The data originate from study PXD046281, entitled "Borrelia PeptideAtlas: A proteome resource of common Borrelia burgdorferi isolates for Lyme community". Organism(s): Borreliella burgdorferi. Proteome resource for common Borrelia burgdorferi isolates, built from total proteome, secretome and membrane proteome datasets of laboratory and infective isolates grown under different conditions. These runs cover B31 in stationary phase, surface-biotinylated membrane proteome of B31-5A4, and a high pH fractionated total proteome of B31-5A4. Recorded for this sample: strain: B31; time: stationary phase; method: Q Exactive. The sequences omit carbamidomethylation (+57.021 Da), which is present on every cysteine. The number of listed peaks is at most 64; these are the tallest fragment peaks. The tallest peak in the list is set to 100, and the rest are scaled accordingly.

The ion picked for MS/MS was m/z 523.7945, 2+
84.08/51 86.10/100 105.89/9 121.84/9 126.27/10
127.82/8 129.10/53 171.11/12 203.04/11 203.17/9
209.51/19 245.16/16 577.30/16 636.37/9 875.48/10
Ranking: no peptide assigned